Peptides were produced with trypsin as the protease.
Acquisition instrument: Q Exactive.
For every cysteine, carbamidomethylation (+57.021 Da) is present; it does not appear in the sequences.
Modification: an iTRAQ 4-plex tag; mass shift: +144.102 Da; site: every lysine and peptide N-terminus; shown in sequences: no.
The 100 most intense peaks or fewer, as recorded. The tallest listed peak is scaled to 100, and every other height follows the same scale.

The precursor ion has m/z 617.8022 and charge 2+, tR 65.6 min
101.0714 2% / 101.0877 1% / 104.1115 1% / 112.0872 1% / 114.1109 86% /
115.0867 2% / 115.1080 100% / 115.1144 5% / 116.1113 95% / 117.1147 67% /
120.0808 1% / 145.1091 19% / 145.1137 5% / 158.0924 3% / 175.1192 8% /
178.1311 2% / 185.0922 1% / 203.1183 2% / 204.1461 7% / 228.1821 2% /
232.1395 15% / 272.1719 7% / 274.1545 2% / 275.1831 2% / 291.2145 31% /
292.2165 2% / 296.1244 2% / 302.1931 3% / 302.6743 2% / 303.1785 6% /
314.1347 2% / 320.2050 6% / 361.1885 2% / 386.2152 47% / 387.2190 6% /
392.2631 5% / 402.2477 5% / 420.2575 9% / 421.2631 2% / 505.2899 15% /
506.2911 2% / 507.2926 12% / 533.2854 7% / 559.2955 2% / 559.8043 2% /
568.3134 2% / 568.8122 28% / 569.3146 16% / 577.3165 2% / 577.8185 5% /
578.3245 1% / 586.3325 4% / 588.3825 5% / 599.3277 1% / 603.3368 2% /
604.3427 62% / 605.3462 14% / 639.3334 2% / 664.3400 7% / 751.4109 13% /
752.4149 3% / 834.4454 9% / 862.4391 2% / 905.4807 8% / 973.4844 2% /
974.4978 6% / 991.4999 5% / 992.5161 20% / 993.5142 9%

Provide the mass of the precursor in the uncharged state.
Neutral mass = 2 × (m/z − 1.00728) = 1233.590 Da.

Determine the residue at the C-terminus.
Lysine, K.

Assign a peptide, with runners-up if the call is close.
1. SAT[Phospho]FPSEK - very strong, 99%

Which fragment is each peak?
tag reporter (114.11), tag reporter (115.11), tag reporter (115.11), tag reporter (116.11), tag reporter (117.11), F immonium (120.08), intact tag (145.11), int PS (185.09), a(1) (204.15), b(1) (232.14), a(2) (275.18), y(1) (291.21), y(1) iso1 (292.22), int PSE-H2O (296.12), y(4)(2+) (302.67), b(2) (303.18), int PSE (314.13), b(3)-H3PO4 (386.22), b(3)-H3PO4 iso1 (387.22), y(2)-H2O (402.25), y(2) (420.26), y(2) iso1 (421.26), y(3) (507.29), b(4)-H3PO4 (533.29), precursor-H3PO4(2+) (568.81), precursor-H3PO4(2+) iso1 (569.31), y(4)-H2O (586.33), y(4) (604.34), y(4) iso1 (605.35), y(5) (751.41), y(5) iso1 (752.41), y(6)-H3PO4 (834.45), y(7)-H3PO4 (905.48)

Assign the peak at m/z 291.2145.
m/z 291.2145, ion y(1), the last residue (K), charge 1+.

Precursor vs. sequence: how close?
The calculated m/z is 617.8016, so the error is +1.0 ppm.